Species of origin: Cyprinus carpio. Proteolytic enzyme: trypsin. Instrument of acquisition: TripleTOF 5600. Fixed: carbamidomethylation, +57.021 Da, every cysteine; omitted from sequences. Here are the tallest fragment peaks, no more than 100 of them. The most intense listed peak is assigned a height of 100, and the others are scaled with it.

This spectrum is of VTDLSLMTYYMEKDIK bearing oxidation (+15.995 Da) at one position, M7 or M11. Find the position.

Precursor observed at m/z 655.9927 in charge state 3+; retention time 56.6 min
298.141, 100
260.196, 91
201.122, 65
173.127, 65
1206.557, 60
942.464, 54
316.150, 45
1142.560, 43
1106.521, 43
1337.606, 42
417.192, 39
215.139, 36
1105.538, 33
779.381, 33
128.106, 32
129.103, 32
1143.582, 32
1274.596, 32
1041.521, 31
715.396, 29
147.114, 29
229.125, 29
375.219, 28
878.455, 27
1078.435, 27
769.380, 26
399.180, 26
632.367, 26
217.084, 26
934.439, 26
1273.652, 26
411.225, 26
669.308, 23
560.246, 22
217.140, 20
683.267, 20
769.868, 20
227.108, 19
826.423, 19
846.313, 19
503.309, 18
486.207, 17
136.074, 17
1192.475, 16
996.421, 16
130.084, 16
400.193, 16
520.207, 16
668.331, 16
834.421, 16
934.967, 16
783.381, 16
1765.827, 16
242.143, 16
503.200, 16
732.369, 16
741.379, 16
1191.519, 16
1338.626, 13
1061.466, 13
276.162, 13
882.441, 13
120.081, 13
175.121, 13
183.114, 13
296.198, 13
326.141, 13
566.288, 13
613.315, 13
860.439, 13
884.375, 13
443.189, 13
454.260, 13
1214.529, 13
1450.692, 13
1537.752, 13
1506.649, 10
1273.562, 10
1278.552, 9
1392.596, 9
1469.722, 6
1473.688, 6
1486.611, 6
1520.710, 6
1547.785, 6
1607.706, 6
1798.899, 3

A modification at M11 accounts for y7 at 942.464, y8 at 1105.538 and y9 at 1206.557, whereas one at M7 does not. The modification lies on M11, hence VTDLSLMTYYM(+15.99)EKDIK.

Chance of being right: 99%
Fragment matches: b3-H2O at 298.141, y2 at 260.196, b2 at 201.122, a2 at 173.127, y9 at 1206.557, y7 at 942.464, b3 at 316.150, y10 at 1337.606, y8 at 1105.538, y6 at 779.381, y1-H2O at 129.103, y8-CH4SO at 1041.521, y6-CH4SO at 715.396, y1 at 147.114, y3 at 375.219, y7-CH4SO at 878.455, y12++ at 769.380, y5 at 632.367, b4-H2O at 411.225, y10++ at 669.308, y4 at 503.309, imm. Y at 136.074, y1-NH3 at 130.084, internal-M(+15.99)EKD at 520.207, y14 at 1765.827, b2-H2O at 183.114, y11 at 1450.692, y12 at 1537.752, y12-NH3 at 1520.710